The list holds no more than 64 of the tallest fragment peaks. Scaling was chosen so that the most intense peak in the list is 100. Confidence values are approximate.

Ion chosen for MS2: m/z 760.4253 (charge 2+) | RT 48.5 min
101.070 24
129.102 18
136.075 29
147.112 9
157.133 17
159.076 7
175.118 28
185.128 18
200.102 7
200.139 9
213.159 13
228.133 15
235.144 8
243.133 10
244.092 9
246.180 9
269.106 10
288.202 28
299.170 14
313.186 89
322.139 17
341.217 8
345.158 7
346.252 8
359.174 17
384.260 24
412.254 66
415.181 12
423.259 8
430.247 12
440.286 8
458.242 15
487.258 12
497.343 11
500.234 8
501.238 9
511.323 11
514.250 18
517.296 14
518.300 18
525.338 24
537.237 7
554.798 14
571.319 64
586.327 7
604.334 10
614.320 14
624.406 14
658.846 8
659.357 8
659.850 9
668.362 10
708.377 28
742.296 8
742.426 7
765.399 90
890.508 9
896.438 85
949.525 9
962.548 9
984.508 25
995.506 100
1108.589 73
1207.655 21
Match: LAQVIVMGHPGEIR - firm, 99%
Formula: C67H114N20O18S; Error: +1.3 ppm; Matched intensity: 71%; Bond coverage: 10 of 13; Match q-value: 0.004; Precursor neutral mass: 1518.836 Da; Specificity: one end was not made by the enzyme; Residues whose order the peaks leave open: L1-A2, P10-E12
Peak labels:
* 101.07 = immonium Q
* 157.13 = a_2
* 175.12 = y_1
* 185.13 = b_2
* 200.10 = int. AQ
* 200.14 = int. QV-CO
* 213.16 = int. VI
* 228.13 = int. QV
* 243.13 = int. EI
* 288.20 = y_2
* 299.17 = int. AQV
* 313.19 = b_3
* 341.22 = int. QVI
* 384.26 = a_4
* 412.25 = b_4
* 440.29 = int. QVIV
* 497.34 = a_5
* 525.34 = b_5
* 554.80 = y_10++
* 571.32 = y_5
* 604.33 = y_11++
* 624.41 = b_6
* 659.36 = y_12-H2O++
* 659.85 = y_12-NH3++
* 668.36 = y_12++
* 708.38 = y_6
* 765.40 = y_7
* 896.44 = y_8
* 949.53 = b_9
* 995.51 = y_9
* 1108.59 = y_10
* 1207.66 = y_11

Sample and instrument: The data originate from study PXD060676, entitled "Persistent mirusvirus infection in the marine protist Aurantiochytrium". The sample: organism: Aurantiochytrium limacinum; strain: ATCC MYA-1381. Proteins were cut into peptides with trypsin. Instrument: Orbitrap Fusion Lumos; fragmentation: HCD.